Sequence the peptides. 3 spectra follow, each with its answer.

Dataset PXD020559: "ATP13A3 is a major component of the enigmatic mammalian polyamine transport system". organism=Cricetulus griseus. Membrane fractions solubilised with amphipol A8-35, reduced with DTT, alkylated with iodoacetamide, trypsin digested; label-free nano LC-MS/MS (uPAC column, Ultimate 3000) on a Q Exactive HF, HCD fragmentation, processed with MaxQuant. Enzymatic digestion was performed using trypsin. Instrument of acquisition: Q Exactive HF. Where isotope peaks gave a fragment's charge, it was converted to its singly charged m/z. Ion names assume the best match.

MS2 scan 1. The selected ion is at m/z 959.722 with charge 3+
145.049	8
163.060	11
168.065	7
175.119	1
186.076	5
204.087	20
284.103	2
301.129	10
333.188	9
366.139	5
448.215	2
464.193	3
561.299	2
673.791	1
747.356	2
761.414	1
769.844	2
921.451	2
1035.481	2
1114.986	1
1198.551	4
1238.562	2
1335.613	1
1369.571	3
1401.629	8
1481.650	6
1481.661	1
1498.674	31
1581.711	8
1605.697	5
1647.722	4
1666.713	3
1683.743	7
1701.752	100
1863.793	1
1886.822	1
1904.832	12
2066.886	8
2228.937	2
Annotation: 168.065 [oxonium HexNAc-2H2O], 175.119 [y1], 186.076 [oxonium HexNAc-H2O], 204.087 [oxonium HexNAc], 301.129 [b2], 333.188 [y3], 366.139 [oxonium HexHexNAc], 448.215 [y4], 464.193 [b3], 561.299 [y5], 761.414 [y7], 921.451 [y8], 1035.481 [y9], 1198.551 [y10], 1335.613 [y11], 1498.674 [Y0], 1701.752 [Y1], 1904.832 [Y2], 2066.886 [Y3], 2228.937 [Y4]
Peptide candidates: {"YHYN(HexNAc2Hex6)C(cam)SLLDGTR": 0.90}

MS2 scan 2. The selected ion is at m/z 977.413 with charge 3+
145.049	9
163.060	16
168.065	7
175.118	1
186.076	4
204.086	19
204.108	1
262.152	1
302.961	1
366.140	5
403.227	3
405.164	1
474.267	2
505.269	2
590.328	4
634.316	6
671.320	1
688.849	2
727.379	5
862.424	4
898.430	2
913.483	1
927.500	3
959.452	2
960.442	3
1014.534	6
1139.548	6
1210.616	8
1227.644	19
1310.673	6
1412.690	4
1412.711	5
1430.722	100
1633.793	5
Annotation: 168.065 [oxonium HexNAc-2H2O], 175.118 [y1], 186.076 [oxonium HexNAc-H2O], 204.086 [oxonium HexNAc], 262.152 [y2], 366.140 [oxonium HexHexNAc], 590.328 [y5], 727.379 [y6], 898.430 [Y3^2], 927.500 [y8], 1014.534 [y9], 1227.644 [Y0], 1430.722 [Y1], 1633.793 [Y2]
Peptide candidates: {"VN(HexNAc2Hex8)SSLHSQISR": 0.90}

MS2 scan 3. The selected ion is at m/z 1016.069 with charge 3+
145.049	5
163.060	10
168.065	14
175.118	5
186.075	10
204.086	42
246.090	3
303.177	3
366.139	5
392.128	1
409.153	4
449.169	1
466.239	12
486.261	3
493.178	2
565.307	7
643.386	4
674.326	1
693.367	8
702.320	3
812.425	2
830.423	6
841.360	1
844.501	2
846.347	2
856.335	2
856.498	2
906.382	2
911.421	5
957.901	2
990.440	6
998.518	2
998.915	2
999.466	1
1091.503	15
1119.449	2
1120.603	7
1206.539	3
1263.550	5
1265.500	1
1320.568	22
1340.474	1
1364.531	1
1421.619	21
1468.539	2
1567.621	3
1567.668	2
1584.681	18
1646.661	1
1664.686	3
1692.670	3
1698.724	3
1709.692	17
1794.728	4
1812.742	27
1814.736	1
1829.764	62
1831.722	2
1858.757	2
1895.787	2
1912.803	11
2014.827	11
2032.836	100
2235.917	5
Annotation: 168.065 [oxonium HexNAc-2H2O], 175.118 [y1], 186.075 [oxonium HexNAc-H2O], 204.086 [oxonium HexNAc], 246.090 [b2], 303.177 [y2], 366.139 [oxonium HexHexNAc], 392.128 [b3-NH3], 409.153 [b3], 466.239 [y3], 493.178 [b4-NH3], 565.307 [y4], 693.367 [y5], 830.423 [y6], 841.360 [y14-NH3^2], 1091.503 [y8], 1206.539 [y9], 1263.550 [y10], 1320.568 [y11], 1364.531 [b12], 1421.619 [y12], 1567.668 [y13-NH3], 1584.681 [y13], 1698.724 [y14], 1829.764 [Y0], 2032.836 [Y1], 2235.917 [Y2]
Peptide candidates: {"MN(HexNAc2Hex5)YTGGDTC(cam)HQVYQR": 0.90}